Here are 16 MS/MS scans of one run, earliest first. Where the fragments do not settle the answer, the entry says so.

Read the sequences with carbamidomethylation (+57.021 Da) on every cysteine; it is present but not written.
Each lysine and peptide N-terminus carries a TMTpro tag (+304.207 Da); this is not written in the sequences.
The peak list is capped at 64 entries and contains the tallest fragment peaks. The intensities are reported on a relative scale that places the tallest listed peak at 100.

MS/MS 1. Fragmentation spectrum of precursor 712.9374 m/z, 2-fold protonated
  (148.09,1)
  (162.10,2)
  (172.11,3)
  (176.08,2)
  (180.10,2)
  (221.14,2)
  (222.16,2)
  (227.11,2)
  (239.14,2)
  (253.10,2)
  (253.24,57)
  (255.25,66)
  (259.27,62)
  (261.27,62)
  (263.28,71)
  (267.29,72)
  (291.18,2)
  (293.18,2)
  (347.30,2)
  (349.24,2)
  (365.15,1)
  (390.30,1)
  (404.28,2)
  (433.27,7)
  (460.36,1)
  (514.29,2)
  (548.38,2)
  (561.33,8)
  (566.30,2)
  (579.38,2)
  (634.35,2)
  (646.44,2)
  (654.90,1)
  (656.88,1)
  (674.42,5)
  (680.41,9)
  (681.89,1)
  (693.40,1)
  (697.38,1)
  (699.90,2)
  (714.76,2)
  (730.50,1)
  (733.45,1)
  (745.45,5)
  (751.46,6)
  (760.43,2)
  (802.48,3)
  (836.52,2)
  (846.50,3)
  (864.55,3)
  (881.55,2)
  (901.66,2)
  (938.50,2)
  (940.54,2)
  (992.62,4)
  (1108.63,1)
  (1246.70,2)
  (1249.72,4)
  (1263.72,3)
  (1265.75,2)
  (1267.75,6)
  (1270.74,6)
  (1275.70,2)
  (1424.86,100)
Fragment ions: {"b1": 433.27, "b2": 561.33, "y2": 579.38, "b3": 674.42, "y3": 680.41, "y4-H2O": 733.45, "b4": 745.45, "y4": 751.46, "b5": 846.50, "y5": 864.55, "y6": 992.62, "parent": 1424.86}
What it could be:
1) QQIATQK	highly likely
PTMs: only the fixed ones
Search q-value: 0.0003
Precursor neutral mass: 1423.860 Da

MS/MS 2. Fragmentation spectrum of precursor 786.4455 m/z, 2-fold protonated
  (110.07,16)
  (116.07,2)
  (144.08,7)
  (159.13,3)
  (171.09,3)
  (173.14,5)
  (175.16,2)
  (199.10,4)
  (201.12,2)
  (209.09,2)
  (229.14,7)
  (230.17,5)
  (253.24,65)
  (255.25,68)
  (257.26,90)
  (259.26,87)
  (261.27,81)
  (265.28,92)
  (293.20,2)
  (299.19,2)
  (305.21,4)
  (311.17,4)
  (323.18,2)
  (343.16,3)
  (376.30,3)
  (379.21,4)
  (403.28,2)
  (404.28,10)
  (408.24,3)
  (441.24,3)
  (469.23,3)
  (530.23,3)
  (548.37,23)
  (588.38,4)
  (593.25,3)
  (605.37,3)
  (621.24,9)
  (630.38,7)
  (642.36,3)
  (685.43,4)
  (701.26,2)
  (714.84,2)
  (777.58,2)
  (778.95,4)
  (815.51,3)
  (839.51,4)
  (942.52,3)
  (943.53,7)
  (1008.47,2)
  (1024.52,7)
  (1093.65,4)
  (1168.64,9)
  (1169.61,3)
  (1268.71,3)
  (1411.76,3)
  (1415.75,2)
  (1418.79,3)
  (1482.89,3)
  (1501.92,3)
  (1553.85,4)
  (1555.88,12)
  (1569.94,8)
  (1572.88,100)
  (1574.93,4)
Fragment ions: {"Imm-H": 110.07, "cleaved tag": 305.21, "b1": 404.28, "y2": 548.37, "b3": 630.38, "y3": 685.43, "y5": 942.52, "b6": 1024.52}
What it could be:
1) VPEPCHPK	highly likely
PTMs: only the fixed ones
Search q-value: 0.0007
Precursor neutral mass: 1570.876 Da

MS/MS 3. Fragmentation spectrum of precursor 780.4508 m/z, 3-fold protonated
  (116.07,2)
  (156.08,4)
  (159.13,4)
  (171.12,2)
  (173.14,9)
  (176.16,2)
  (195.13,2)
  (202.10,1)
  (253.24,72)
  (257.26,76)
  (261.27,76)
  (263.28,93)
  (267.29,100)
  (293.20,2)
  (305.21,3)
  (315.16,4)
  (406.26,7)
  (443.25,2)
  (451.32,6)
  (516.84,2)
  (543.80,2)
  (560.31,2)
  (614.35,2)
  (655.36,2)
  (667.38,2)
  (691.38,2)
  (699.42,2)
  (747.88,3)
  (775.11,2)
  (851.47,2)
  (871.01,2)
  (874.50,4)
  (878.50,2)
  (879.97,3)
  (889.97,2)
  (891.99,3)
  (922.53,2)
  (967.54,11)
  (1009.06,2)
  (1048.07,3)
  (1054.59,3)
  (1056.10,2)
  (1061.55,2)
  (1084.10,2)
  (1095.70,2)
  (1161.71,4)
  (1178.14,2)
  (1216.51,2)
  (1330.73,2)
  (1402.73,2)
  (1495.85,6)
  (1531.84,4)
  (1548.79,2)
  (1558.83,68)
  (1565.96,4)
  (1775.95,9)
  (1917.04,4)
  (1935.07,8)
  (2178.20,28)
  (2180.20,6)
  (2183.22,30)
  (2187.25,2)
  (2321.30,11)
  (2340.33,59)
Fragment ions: {"cleaved tag": 305.21, "b1": 406.26, "y1": 451.32, "b4²⁺": 516.84, "b10-NH3²⁺": 879.97, "y11²⁺": 967.54, "b5": 1161.71, "b10": 1775.95, "y11-NH3": 1917.04}
What it could be:
1) TPPKEEQNENIK	highly likely
PTMs: only the fixed ones
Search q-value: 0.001
Precursor neutral mass: 2338.331 Da

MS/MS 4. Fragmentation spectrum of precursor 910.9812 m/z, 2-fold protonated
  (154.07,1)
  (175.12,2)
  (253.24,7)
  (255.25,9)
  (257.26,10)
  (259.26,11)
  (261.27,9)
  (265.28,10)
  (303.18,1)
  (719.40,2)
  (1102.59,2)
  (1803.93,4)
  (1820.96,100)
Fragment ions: {"y1": 175.12, "y2": 303.18, "b4": 719.40, "parent": 1820.96}
What it could be:
1) SQQAPLAFQAGDQR	about even
Precursor neutral mass: 1819.948 Da

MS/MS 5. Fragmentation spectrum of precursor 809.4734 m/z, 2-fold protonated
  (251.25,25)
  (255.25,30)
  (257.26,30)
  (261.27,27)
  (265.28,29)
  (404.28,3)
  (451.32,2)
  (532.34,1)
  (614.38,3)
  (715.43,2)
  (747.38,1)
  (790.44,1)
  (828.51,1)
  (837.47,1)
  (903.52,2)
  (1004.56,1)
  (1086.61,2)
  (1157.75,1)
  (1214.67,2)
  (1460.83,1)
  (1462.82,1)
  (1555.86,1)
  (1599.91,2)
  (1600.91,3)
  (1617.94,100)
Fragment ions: {"b1": 404.28, "y1": 451.32, "b2": 532.34, "y2": 614.38, "y3": 715.43, "b5": 790.44, "y4": 828.51, "b6": 903.52, "b7": 1004.56, "y7": 1086.61, "y8": 1214.67, "parent": 1617.94}
What it could be:
1) VQGSNLTYK	highly likely
PTMs: only the fixed ones
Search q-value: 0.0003
Precursor neutral mass: 1616.932 Da

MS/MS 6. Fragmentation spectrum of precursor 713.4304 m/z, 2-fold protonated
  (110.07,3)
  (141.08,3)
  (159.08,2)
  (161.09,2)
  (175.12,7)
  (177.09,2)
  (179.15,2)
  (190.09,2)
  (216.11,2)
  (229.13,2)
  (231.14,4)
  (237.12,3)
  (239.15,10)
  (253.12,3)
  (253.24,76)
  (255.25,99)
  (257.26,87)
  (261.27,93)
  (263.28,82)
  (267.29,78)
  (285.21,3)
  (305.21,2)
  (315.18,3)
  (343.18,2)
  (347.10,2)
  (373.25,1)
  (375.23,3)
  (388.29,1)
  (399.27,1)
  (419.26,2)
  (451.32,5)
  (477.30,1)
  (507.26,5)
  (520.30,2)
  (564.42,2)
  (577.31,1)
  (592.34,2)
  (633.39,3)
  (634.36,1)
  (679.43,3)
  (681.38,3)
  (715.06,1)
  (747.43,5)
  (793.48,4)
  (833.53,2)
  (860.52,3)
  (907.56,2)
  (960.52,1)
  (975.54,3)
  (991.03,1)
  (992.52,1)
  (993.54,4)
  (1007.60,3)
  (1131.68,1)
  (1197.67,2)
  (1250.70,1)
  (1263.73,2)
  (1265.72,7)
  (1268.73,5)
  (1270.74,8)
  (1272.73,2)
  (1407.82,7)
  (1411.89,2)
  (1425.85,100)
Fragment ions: {"b1": 419.26, "y1": 451.32, "b2": 520.30, "b3": 633.39, "y3": 679.43, "b4": 747.43, "y4": 793.48, "b5": 860.52, "b6": 975.54, "y6": 1007.60}
What it could be:
1) NTLNIDK	highly likely
PTMs: only the fixed ones
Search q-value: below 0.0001
Precursor neutral mass: 1424.846 Da

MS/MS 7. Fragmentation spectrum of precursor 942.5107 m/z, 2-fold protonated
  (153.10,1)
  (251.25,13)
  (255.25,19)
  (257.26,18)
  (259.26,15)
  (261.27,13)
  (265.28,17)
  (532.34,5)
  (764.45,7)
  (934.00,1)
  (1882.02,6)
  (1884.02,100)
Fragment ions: {"b2": 532.34, "y4": 764.45, "parent-NH3²⁺": 934.00, "parent": 1884.02}
What it could be:
1) QVPMCTVPESK	about even
Precursor neutral mass: 1883.007 Da

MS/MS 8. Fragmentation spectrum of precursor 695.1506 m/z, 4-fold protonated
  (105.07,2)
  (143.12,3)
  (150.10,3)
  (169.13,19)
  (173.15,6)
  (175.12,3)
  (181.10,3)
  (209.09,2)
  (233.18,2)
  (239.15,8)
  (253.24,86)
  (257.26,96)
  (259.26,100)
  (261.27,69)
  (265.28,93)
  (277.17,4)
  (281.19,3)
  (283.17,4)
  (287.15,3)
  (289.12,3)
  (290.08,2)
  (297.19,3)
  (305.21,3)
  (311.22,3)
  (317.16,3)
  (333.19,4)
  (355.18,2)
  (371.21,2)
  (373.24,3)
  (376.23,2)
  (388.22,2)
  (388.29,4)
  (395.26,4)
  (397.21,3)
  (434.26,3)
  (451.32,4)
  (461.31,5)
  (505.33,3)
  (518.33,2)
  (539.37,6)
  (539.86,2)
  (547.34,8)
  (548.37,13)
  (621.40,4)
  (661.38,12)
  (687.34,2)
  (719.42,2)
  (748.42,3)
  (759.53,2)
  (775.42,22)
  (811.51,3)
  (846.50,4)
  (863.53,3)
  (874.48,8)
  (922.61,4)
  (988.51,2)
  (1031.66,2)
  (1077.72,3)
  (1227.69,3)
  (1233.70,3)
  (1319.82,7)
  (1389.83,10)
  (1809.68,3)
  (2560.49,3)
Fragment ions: {"cleaved tag": 305.21, "b1": 434.26, "y1": 451.32, "y4²⁺": 539.37, "b2": 547.34, "y2": 548.37, "b3": 661.38, "b4": 775.42, "a5": 846.50, "y10-H2O²⁺": 863.53, "b5": 874.48, "y4": 1077.72, "y6": 1319.82}
What it could be:
1) ELNNVCEPVVNQPKPK	highly likely
PTMs: only the fixed ones
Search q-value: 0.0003
Precursor neutral mass: 2776.573 Da

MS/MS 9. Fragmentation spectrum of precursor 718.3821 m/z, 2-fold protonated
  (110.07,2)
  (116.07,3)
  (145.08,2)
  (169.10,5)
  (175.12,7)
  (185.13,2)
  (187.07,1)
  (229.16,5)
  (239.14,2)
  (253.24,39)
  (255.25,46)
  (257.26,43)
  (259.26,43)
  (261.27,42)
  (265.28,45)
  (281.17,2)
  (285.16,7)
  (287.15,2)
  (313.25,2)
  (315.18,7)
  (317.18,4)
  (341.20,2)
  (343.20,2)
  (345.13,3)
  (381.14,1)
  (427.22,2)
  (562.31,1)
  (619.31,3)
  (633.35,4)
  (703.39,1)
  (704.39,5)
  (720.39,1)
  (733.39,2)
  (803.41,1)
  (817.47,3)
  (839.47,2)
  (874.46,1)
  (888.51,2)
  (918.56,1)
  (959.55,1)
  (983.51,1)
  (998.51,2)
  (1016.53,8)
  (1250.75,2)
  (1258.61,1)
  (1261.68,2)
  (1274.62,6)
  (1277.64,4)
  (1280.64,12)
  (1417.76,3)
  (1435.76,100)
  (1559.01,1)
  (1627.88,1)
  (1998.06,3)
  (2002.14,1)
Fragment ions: {"y1": 175.12, "b3": 562.31, "y6": 619.31, "b4": 633.35, "b5": 704.39, "y8": 803.41, "b6": 817.47, "y9": 874.46, "b7": 888.51, "b8": 959.55, "y11": 1016.53, "b11": 1261.68, "parent": 1435.76}
What it could be:
1) DAAAALAAMNGR	highly likely
PTMs: only the fixed ones
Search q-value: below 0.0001
Precursor neutral mass: 1434.750 Da

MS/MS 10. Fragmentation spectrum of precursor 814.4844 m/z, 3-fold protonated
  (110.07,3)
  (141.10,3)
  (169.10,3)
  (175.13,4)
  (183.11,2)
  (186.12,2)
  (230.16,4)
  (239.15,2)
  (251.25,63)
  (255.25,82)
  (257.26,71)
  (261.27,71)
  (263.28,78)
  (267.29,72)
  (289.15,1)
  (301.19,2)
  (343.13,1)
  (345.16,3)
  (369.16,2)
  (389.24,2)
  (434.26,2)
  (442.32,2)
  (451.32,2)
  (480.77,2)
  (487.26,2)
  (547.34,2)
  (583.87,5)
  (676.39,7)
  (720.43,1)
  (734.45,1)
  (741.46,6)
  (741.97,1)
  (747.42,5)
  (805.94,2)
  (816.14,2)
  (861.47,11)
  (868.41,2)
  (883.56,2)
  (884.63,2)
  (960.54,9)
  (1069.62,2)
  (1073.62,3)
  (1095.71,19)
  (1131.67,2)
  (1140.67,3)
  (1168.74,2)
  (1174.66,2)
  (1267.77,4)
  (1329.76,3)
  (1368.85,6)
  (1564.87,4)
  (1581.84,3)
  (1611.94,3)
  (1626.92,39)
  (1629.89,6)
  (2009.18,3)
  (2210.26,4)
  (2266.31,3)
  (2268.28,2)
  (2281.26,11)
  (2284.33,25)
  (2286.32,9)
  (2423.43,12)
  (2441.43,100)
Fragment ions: {"b1": 434.26, "y2²⁺": 442.32, "y1": 451.32, "b2": 547.34, "y5²⁺": 583.87, "b3": 676.39, "y8²⁺": 741.46, "b4": 747.42, "b5": 861.47, "b6": 960.54, "b7": 1073.62, "y4": 1095.71, "b8": 1174.66, "y6": 1267.77, "y7": 1368.85}
What it could be:
1) ELEANVITTAPDKK	highly likely
PTMs: only the fixed ones
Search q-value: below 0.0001
Precursor neutral mass: 2440.431 Da

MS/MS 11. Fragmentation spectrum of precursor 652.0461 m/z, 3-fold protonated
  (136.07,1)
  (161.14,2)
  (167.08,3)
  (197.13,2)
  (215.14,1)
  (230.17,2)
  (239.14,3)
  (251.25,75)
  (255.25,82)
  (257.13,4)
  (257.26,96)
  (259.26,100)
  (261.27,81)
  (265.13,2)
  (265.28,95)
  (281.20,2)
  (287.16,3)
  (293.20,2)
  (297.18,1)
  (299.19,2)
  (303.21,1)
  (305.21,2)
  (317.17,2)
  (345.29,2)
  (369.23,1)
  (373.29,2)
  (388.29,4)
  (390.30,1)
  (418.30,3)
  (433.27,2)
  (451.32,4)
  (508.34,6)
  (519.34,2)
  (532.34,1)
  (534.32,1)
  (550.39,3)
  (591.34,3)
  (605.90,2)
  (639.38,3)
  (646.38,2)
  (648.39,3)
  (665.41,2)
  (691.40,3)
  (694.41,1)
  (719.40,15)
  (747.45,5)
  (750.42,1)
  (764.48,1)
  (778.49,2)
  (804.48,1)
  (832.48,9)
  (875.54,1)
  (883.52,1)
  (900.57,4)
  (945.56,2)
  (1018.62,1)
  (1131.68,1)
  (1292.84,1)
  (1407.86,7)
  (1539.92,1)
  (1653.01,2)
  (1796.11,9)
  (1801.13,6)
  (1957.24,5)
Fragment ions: {"cleaved tag": 305.21, "b1": 433.27, "y1": 451.32, "y2": 508.34, "b2": 534.32, "b3": 591.34, "y3": 639.38, "a4": 691.40, "b4": 719.40, "y4-NH3": 750.42, "b5": 832.48, "b6": 945.56}
What it could be:
1) QTGQILLEQMGK	highly likely
PTMs: only the fixed ones
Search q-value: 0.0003
Precursor neutral mass: 1953.116 Da

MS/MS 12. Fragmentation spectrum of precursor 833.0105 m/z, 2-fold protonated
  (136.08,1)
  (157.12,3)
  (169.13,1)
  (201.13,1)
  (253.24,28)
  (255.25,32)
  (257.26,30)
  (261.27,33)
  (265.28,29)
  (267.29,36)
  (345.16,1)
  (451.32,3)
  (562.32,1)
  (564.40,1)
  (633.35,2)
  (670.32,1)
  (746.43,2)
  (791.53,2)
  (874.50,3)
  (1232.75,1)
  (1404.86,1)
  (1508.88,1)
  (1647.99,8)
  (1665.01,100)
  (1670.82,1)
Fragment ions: {"y1": 451.32, "b2": 562.32, "y2": 564.40, "b3": 633.35, "b4": 746.43, "y4": 791.53, "b5": 874.50, "y8": 1232.75, "parent": 1665.01}
What it could be:
1) QEALQNLLK	highly likely
PTMs: only the fixed ones
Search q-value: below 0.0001
Precursor neutral mass: 1664.006 Da

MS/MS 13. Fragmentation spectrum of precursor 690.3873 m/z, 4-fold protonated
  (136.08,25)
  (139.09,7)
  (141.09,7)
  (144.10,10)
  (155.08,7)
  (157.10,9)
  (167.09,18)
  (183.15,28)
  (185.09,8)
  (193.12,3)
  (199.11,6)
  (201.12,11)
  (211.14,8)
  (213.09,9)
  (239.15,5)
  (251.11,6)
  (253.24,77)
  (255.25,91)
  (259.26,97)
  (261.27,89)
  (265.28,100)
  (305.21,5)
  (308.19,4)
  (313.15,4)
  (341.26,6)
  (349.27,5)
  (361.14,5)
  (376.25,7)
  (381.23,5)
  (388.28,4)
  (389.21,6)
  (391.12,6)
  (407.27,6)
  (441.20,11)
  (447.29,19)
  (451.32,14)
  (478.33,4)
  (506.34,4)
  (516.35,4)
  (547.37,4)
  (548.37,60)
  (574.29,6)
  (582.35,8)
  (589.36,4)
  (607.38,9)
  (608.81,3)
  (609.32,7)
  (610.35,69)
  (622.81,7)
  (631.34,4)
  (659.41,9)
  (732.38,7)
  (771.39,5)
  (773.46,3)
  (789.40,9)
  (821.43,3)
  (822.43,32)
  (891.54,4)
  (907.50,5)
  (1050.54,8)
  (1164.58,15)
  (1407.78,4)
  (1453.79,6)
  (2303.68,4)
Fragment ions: {"Imm-Y": 136.08, "cleaved tag": 305.21, "internal-PPL": 308.19, "internal-PSQ": 313.15, "b1": 376.25, "internal-PPLV": 407.27, "internal-PDLD": 441.20, "b2": 447.29, "y1": 451.32, "internal-PPLVV": 506.34, "y2": 548.37, "a3": 582.35, "internal-PPLVVT": 607.38, "b3": 610.35, "y3-NH3": 659.41, "b5": 822.43, "b7": 1050.54, "b8": 1164.58}
What it could be:
1) AAYPDLDNPPLVVTPSQQPK	highly likely
PTMs: only the fixed ones
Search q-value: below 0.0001
Precursor neutral mass: 2757.520 Da

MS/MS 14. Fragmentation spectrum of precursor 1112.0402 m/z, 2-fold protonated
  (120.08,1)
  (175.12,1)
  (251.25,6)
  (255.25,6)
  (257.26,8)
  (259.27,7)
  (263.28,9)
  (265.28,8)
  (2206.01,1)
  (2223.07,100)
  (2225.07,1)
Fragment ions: {"Imm-F": 120.08, "parent": 2223.07}
What it could be:
1) EVQGNESDLFMSYFPR	about even
Precursor neutral mass: 2222.066 Da

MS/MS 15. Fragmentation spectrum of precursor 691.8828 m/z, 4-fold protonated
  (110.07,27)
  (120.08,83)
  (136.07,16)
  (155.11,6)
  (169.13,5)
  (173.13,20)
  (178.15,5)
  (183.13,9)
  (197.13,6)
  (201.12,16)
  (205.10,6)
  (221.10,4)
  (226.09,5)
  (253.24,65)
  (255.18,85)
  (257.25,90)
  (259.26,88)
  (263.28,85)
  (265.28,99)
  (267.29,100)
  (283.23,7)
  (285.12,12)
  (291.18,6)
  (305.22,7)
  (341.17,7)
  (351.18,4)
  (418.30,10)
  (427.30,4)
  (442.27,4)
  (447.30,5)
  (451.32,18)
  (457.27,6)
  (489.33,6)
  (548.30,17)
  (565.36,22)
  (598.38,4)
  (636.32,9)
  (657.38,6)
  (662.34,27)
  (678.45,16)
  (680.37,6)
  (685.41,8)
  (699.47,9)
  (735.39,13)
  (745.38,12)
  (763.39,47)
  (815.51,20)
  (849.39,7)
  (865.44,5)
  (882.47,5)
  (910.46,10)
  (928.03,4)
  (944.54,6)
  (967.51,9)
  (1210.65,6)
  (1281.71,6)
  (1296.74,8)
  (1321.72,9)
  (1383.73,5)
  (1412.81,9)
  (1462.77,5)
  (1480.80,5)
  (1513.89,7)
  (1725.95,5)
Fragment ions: {"Imm-H": 110.07, "Imm-F": 120.08, "cleaved tag": 305.22, "internal-LTVQ": 442.27, "y1": 451.32, "b2": 548.30, "y2": 565.36, "y8²⁺": 657.38, "b3": 662.34, "y3": 678.45, "b4-H2O": 745.38, "b4": 763.39, "y4": 815.51, "a5": 882.47, "b5": 910.46, "y13²⁺": 928.03, "y5": 944.54, "y8-NH3": 1296.74, "y9": 1412.81, "y10": 1513.89}
What it could be:
1) NENTFLDLTVQQIEHLNK	almost certain
PTMs: only the fixed ones
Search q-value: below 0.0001
Precursor neutral mass: 2763.502 Da

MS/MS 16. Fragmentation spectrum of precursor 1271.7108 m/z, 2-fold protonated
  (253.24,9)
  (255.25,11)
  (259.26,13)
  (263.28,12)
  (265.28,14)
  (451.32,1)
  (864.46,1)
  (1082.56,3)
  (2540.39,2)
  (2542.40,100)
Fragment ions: {"y1": 451.32, "b5": 864.46, "b7": 1082.56, "parent": 2542.40}
What it could be:
1) ETETVFAPVIQAGMEALK	about even
Precursor neutral mass: 2541.407 Da

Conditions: Species sampled: Cricetulus griseus. Conditions of this sample: run type: fraction series; strain: CHO-K1 GS; material: cells; extract: tryptic peptides, high pH reversed-phase fraction; fraction: fraction 3. Protein digestion was performed with trypsin. Acquisition was done on timsTOF Pro.